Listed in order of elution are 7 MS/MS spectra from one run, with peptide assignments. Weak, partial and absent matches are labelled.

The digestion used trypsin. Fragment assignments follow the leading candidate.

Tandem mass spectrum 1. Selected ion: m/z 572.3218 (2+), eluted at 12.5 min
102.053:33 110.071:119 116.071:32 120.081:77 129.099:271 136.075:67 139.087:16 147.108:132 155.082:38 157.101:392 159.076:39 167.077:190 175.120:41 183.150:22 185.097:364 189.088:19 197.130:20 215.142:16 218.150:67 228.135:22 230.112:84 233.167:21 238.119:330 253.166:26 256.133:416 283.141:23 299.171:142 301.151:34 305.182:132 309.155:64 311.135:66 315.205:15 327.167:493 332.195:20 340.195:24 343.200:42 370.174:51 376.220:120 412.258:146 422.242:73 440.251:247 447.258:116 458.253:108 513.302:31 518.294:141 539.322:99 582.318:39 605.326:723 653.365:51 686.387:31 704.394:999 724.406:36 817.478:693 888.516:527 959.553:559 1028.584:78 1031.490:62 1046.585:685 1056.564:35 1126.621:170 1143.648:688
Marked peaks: internal SA 159.076; y2 218.150; a3 228.135; internal SAA 230.112; b3-H2O 238.119; b3 256.133; a4 299.171; internal SAAA 301.151; y3 305.182; b4-H2O 309.155; b4 327.167; internal SAAL 343.200; y4 376.220; a5 412.258; b5-H2O 422.242; b5 440.251; y5 447.258; y6 518.294; b6 539.322; y7 605.326; y8-H2O 686.387; y8 704.394; y9 817.478; y10 888.516; y11 959.553; y12 1046.585
Proposed sequence: PSAALVSAAASAK - 99%
Elemental formula: C49H86N14O17 | Calculated mass: 1142.6295 Da | Cleavages seen: 11 of 12 | Order not fixed by the main ion series: A12-K13

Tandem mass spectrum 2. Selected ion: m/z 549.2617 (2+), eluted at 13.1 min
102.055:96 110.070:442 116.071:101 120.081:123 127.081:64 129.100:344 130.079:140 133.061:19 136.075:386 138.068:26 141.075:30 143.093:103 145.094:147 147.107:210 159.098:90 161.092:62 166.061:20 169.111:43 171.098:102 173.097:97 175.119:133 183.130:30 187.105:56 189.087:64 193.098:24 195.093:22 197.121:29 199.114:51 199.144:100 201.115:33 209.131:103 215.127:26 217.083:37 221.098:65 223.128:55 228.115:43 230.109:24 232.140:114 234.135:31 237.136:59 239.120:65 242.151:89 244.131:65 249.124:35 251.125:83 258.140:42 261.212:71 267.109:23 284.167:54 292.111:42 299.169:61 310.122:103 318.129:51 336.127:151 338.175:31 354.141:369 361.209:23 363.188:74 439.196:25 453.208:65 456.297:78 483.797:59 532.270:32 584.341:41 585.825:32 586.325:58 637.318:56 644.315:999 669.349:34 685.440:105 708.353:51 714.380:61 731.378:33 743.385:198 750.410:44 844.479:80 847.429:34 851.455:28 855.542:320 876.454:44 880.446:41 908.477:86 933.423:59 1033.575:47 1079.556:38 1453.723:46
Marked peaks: Imm-E 102.055; Imm-H 110.070; y1 175.119; a2 189.087; b2 217.083; y2 232.140; b3-H2O 336.127; b3 354.141; y6-H2O++ 363.188; b4 453.208; y5 644.315; y6 743.385; y7 880.446
Proposed sequence: DTHVPWEGR via the M+1 peak - 98%
Elemental formula: C48H69N15O15 | Calculated mass: 1095.5098 Da | Cleavages seen: 5 of 8 | Order not fixed by the main ion series: D1-T2, P5-E7

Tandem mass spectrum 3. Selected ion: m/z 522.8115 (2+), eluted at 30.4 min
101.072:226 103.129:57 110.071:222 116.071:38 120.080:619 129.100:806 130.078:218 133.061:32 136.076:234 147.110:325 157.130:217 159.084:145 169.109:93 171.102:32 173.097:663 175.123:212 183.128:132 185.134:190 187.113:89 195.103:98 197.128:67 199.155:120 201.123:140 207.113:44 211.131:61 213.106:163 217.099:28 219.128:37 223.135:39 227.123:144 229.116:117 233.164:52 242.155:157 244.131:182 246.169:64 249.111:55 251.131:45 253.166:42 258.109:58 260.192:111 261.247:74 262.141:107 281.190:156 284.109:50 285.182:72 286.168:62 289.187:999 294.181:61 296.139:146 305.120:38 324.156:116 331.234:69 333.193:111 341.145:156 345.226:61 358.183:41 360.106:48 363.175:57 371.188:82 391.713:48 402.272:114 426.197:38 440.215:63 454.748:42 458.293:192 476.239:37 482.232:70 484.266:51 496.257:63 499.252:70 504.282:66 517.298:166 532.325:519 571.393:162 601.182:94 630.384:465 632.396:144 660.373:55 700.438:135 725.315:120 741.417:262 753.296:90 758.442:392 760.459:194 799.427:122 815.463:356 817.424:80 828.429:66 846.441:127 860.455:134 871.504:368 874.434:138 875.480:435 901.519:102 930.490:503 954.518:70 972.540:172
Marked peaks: Imm-Q 101.072; y3 331.234; y4 402.272; y5 517.298; y6 630.384; y7-NH3 741.417; y7 758.442
Proposed sequence: TALQIDAALK via the M+1 peak - 90%
Elemental formula: C46H82N12O15 | Calculated mass: 1042.6023 Da | Cleavages seen: 5 of 9 | Order not fixed by the main ion series: T1-L3, A8-K10

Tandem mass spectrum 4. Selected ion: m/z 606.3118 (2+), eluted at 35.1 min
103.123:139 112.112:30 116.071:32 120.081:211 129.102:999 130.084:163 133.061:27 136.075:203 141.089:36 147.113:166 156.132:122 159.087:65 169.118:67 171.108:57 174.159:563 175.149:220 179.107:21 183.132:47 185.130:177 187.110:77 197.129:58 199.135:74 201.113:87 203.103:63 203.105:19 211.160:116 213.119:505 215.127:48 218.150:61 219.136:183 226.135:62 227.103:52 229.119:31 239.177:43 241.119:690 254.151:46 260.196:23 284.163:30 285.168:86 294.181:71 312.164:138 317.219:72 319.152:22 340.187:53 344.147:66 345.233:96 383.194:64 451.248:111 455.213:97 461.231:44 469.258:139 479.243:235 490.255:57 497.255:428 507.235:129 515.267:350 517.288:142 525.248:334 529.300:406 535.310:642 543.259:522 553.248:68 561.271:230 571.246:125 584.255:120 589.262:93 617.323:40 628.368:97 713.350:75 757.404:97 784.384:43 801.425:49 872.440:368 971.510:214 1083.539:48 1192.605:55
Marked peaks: y1-H2O 129.102; y1-NH3 130.084; y1 147.113; y2 218.150; b2 241.119; y3 317.219; b3 340.187; internal VDE 344.147; internal PDVA 383.194; b4 455.213; y5 529.300; b5 584.255; y6 628.368; y7 757.404; y8 872.440; y9 971.510
Proposed sequence: (+26.02)-VDVDEVPDVAK - 85%
Calculated mass: 1210.6081 Da | Cleavages seen: 8 of 10 | Order not fixed by the main ion series: V1-D2, P7-D8

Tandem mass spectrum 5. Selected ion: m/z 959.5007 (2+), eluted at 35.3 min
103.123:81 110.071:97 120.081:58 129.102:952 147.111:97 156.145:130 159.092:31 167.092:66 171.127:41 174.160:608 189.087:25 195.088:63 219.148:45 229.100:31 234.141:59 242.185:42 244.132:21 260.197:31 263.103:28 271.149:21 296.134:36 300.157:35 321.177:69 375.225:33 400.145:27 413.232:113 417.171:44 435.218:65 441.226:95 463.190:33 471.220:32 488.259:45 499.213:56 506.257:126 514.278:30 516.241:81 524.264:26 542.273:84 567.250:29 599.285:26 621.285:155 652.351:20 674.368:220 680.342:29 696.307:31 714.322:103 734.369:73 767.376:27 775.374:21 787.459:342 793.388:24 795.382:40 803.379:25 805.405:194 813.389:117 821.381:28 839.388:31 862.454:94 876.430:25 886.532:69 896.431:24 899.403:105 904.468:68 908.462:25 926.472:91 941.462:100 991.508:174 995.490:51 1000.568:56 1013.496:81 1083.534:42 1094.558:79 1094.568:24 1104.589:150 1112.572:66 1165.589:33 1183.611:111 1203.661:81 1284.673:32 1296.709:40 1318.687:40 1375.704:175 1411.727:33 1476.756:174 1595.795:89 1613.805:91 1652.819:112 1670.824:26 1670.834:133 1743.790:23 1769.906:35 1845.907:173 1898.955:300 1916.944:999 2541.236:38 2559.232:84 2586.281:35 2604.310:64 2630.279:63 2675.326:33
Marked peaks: Imm-H 110.071; Imm-F 120.081; y1-H2O 129.102; y1 147.111; a2 219.148; internal GHT 296.134; internal AID 300.157; y3 321.177; a4 413.232; y4 435.218; b4 441.226; y5 506.257; a5 514.278; b5-H2O 524.264; b5 542.273; y6 621.285; b7-H2O 696.307; b7 714.322; y7 734.369; b8-H2O 795.382; y8 805.405; b8 813.389; y9 904.468; b9-H2O 908.462; b9 926.472; y10 991.508; b10-H2O 995.490; b10 1013.496; b11-H2O 1094.558; y11 1104.589; b11 1112.572; b12-H2O 1165.589; b12 1183.611; y12 1203.661; y13 1318.687; y14 1375.704; b14 1411.727; y15 1476.756; y16-H2O 1595.795; y16 1613.805; y17-H2O 1652.819; y17 1670.834; y18 1769.906
Proposed sequence: FVGHTGDVLSVAIDANSSK via the M+1 peak - 90%
Elemental formula: C83H133N23O29 | Calculated mass: 1915.9640 Da | Cleavages seen: 17 of 18 | Order not fixed by the main ion series: none

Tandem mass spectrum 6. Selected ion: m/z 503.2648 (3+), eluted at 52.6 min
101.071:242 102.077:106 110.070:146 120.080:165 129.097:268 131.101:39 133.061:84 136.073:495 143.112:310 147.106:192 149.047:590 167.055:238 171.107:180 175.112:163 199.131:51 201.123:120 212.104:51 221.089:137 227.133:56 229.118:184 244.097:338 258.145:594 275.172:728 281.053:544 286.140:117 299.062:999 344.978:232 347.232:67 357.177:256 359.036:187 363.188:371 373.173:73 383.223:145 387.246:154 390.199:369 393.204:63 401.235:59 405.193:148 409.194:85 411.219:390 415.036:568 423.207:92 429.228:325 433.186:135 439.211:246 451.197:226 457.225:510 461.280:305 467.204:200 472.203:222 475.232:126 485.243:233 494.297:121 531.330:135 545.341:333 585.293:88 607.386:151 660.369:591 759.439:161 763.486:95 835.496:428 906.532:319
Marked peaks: Imm-Q 101.071; Imm-Y 136.073; b2 244.097; b3 357.177; b4 472.203; y5 545.341; b5 585.293; y6 660.369; y7 759.439
Proposed sequence: DQIDIYVDSALVR via the M+1 peak - 99%
Elemental formula: C66H107N17O23 | Calculated mass: 1505.7726 Da | Cleavages seen: 7 of 12 | Order not fixed by the main ion series: D1-Q2, S9-R13

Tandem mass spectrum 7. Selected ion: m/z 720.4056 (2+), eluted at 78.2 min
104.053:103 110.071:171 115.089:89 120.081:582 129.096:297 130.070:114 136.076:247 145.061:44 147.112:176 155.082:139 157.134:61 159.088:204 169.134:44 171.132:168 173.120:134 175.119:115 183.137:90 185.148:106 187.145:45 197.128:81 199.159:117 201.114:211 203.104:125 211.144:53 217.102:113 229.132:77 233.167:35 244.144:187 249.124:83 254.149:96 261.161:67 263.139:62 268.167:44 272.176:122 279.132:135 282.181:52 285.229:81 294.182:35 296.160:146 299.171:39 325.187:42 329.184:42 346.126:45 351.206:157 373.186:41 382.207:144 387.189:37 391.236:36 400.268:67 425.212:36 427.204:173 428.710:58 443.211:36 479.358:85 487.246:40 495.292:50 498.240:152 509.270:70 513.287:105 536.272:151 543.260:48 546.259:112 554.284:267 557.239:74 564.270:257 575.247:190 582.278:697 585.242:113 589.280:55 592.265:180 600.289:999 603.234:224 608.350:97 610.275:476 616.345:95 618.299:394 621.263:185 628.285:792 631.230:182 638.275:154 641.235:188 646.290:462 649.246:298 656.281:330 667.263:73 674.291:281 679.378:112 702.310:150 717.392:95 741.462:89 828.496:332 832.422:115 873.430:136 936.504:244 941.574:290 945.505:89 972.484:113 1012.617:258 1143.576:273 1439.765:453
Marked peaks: Imm-F 120.081; y1 147.112; b2 155.082; b3 254.149; b4 382.207; y3 391.236; b5 495.292; y5 616.345; y6 717.392; y7 832.422; y8 945.505
Proposed sequence: PGVQLIDTPQFPK - 70%